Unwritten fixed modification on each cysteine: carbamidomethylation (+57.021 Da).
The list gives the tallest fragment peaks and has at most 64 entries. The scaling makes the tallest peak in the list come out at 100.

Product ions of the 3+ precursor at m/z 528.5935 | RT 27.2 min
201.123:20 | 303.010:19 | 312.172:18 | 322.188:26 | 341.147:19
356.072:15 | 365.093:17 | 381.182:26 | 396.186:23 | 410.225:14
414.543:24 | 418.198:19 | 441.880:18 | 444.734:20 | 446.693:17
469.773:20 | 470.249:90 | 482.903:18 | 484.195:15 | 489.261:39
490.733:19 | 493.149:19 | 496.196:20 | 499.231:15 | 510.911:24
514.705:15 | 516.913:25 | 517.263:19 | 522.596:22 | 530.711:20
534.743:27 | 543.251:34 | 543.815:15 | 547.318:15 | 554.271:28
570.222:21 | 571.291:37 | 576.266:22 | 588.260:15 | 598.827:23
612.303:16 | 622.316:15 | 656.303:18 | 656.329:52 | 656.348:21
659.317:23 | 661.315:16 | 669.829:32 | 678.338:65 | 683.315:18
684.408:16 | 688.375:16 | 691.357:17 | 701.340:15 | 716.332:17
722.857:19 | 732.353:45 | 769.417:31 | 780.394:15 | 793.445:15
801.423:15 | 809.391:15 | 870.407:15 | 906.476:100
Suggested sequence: EVNTYAHLWHASR 0.99
Modified residues: none
Monoisotopic mass: 1582.7641 Da
Error: -3.4 ppm
Matched intensity: 34%
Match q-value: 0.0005
Source protein: RiboL-PSP-HEPN domain-containing protein (CCNA_01785, A0A0H3C941)
Location: 18-30
Organism: Caulobacter vibrioides
Measured neutral mass: 1582.759 Da
Fragment annotation:
- a2, 201.123
- internal AHL, 322.188
- y10 3+, 414.543
- y7-H2O 2+, 444.734
- y4, 470.249
- y8 2+, 489.261
- prec-H2O 3+, 522.596
- y5, 656.329
- y11-NH3 2+, 669.829
- y11 2+, 678.338
- y6, 769.417
- y7, 906.476

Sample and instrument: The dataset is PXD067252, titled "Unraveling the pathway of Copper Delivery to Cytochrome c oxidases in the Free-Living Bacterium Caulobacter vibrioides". The sample was taken from Caulobacter vibrioides NA1000. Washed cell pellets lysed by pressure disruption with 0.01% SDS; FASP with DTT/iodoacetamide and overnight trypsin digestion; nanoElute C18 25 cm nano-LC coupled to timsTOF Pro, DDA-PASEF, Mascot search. Sample details: strain: NA1000; material: whole cells. The protease used was trypsin. Instrument for these spectra: timsTOF Pro.